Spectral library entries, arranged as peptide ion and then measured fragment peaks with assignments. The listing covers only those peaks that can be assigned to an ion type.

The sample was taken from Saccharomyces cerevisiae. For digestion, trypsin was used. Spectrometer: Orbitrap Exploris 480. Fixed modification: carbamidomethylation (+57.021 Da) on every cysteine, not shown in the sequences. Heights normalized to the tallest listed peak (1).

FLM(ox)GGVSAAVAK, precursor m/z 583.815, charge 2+
120.081;1.000 imm. F|129.102;0.236 y1-H2O+|130.087;0.101 y1-NH3+|147.112;0.195 y1+|205.064;0.131 internal M(ox)G|218.149;0.225 y2+|233.165;0.968 a2+|261.128;0.062 internal LM(ox)
261.160;0.262 b2+|262.087;0.075 internal M(ox)GG|317.220;0.110 y3+|329.182;0.074 internal VSAA|388.257;0.142 y4+|408.196;0.096 b3+|421.740;0.450 y10-CH4SO++|445.227;0.121 y10-NH3++
453.737;0.158 y10++|459.292;0.081 y5+|478.286;0.065 y11-CH4SO++|510.282;0.101 y11++|546.326;0.333 y6+|551.819;0.113 parent-CH4SO++|645.392;0.138 y7+|702.419;0.191 y8+
759.438;0.979 y9+|842.474;0.488 y10-CH4SO+|906.468;0.631 y10+
Probability correct: 99%

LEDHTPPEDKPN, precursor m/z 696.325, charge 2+
110.071;0.153 imm. H|213.087;0.092 y2-NH3+|230.113;0.695 y2+|239.115;0.070 internal HT|253.094;0.084 internal DH|354.139;0.092 internal DHT|358.210;0.080 y3+|439.183;0.145 internal PPED
467.225;0.156 a4+|470.226;0.106 internal PEDK|495.220;0.157 b4+|567.277;0.592 internal PPEDK|568.270;0.134 a5+|575.266;0.046 y10++|578.258;0.130 b5-H2O+|596.266;0.397 b5+
687.320;0.206 parent-H2O++|687.809;0.079 parent-NH3++|699.328;0.100 y6+|778.367;0.043 y7-H2O+|779.359;0.154 y7-NH3+|796.383;1.000 y7+|897.428;0.149 y8+|901.404;0.044 b8-H2O+
1016.433;0.080 b9-H2O+|1034.449;0.099 b9+|1144.527;0.108 b10-H2O+|1162.547;0.107 b10+
Probability correct: 99%